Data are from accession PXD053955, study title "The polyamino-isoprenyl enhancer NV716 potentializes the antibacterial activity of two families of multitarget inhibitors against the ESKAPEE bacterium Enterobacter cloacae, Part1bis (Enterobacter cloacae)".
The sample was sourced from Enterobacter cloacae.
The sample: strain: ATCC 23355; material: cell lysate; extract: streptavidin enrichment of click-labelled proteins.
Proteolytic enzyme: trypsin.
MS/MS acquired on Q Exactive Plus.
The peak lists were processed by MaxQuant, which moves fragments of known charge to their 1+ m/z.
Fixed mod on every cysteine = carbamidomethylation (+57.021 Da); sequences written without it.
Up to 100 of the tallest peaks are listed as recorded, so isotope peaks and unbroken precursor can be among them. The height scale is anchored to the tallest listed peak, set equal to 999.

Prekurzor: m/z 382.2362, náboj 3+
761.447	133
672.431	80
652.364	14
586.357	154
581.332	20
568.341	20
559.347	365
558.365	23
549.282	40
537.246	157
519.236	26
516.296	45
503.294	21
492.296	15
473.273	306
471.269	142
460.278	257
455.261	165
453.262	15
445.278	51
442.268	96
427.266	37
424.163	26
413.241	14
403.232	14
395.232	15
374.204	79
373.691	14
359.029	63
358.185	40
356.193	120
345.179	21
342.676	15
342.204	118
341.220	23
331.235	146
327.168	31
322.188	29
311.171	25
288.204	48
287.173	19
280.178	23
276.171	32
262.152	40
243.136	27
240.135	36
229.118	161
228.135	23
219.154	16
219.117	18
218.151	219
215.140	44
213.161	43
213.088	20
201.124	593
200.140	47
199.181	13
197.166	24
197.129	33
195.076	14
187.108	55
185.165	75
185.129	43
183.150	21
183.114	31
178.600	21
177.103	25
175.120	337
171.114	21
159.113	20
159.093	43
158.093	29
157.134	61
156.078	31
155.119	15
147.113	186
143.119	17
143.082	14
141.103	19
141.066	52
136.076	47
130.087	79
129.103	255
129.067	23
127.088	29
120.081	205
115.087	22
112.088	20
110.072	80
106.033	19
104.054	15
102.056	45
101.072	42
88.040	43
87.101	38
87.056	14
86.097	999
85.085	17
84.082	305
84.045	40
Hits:
1. KSASVLVELAK, probability 99%
Matched intensity: 69%; Backbone bonds with an ion: 8 of 10; Measured neutral mass: 1143.687 Da; Order taken from the database: K1-A3
Ion assignments: 86.097 (immonium L/I); 201.124 (y2-NH3); 559.347 (y5); 473.273 (b5); 84.082 (immonium K-NH3); 460.278 (y4); 129.103 (y1-H2O); 218.151 (y2); 147.113 (y1); 455.261 (b5-H2O); 229.118 (internal-VE); 586.357 (b6); 331.235 (y3); 356.193 (b4-H2O); 342.204 (internal-LVE); 442.268 (y4-H2O); 672.431 (y6); 374.204 (b4); 130.087 (y1-NH3); 185.165 (internal-VL-CO); 157.134 (internal-LA-CO); 187.108 (internal-SV); 445.278 (a5); 200.140 (y2-H2O); 102.056 (immonium E); 215.140 (internal-EL-CO); 185.129 (internal-LA); 213.161 (internal-VL); 84.045 (immonium E-H2O); 87.101 (immonium L/I M+1); 243.136 (internal-EL); 280.178 (y5++); 558.365 (a6); 228.135 (b5-H2O++); 345.179 (internal-SASV); 178.600 (b4-H2O++); 159.113 (internal-SV-CO); 287.173 (b3); 85.085 (immonium K-NH3 M+1); 219.154 (y2 M+1); 413.241 (internal-VELA)